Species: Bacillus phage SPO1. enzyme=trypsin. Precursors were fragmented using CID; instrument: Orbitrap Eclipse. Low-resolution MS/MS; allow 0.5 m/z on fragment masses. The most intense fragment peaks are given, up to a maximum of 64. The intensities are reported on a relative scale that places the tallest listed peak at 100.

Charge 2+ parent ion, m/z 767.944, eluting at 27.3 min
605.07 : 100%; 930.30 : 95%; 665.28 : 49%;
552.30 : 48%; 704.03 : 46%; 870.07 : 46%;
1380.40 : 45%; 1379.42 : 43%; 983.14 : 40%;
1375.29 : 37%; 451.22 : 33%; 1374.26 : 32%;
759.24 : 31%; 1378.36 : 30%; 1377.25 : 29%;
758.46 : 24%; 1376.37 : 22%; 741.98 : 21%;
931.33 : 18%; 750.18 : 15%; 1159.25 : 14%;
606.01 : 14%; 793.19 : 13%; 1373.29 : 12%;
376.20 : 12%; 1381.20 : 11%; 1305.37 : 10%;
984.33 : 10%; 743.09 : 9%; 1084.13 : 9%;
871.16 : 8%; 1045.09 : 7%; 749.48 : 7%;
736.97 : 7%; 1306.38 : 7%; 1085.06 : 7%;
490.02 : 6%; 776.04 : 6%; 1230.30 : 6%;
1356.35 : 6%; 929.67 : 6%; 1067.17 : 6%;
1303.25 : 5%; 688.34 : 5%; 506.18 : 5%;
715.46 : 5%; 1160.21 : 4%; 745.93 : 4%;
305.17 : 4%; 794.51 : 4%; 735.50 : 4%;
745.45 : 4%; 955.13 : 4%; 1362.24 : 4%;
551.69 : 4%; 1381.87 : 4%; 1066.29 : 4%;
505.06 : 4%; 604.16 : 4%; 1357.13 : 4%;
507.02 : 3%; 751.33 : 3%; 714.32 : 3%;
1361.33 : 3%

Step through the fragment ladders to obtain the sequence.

The precursor has m/z 767.944 and charge 2+, which gives a neutral mass of 1533.873 Da.

Reading the y ions from the C-terminus, with water plus a proton (19.018) as the start:
y1 451.22: +432.20 = K(+304.21)
y2 552.30: +101.08 = T
y3 665.28: +112.98 = L/I
y4 793.19: +127.91 = Q
y5 930.30: +137.11 = H
y7 1159.25: +228.95 = a mass that would fit D + N, or Q + T
Remainder from the last y ion to MH+: 375.63 = A with the terminal +304.21

For the b series, read from the N-terminus and start from a proton (1.007):
b1 376.20: +375.19 = A with the terminal +304.21
b2 490.02: +113.82 = N
b3 605.07: +115.05 = D
b4 741.98: +136.91 = H
b5 870.07: +128.09 = Q
b6 983.14: +113.07 = L/I
b7 1084.13: +100.99 = T
Delta mass, final b ion to full peptide (MH+ minus water): 432.74 = K(+304.21)

Calculated mass 1533.876 Da; matched peptide (+304.21)-ANDHQITK(+304.21). Caveat: nothing in these steps tells L from I.

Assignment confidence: almost certain, 99%
Fragment matches:
m/z 451.22: y1
m/z 552.30: y2
m/z 665.28: y3
m/z 793.19: y4
m/z 930.30: y5
m/z 1159.25: y7
m/z 376.20: b1
m/z 490.02: b2
m/z 605.07: b3
m/z 741.98: b4
m/z 870.07: b5
m/z 983.14: b6
m/z 1084.13: b7
m/z 1066.29: b7-18
m/z 1067.17: b7-17
m/z 758.46: precursor-18(2+)
m/z 606.01: b3 M+1
m/z 743.09: b4 M+1
m/z 871.16: b5 M+1
m/z 931.33: y5 M+1
m/z 984.33: b6 M+1
m/z 1085.06: b7 M+1
m/z 1160.21: y7 M+1